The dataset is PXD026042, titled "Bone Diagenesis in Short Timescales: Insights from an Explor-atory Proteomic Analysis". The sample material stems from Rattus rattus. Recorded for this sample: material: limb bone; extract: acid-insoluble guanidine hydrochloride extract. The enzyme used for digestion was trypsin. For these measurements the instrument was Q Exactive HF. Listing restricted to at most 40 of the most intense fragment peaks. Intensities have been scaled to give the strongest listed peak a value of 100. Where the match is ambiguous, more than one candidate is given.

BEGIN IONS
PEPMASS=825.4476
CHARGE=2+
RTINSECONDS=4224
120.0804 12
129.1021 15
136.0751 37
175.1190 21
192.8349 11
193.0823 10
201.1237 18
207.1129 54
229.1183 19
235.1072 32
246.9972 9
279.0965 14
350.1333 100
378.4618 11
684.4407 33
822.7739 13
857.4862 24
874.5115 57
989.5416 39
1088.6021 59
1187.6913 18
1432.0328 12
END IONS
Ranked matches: {"AYDLVVDW(+3.99)PVTLVR": "90%"}
Formula: C77H120N18O22
Mass error: -1.1 ppm
Share of listed intensity explained: 85%
Source protein: NADH dehydrogenase [ubiquinone] 1 beta subcomplex subunit 10 (Ndufb10, A6HCX0)
Position in protein: 36-49
Measured neutral mass: 1648.881 Da
Matched peaks:
- 175.1190: y1
- 684.4407: y6
- 874.5115: y7
- 989.5416: y8
- 1088.6021: y9
- 1187.6913: y10
- 235.1072: b2
- 350.1333: b3
- 857.4862: y7-NH3
- 207.1129: a2
- 201.1237: VT internal
- 229.1183: DL internal
- 279.0965: YD internal
- 136.0751: immonium Y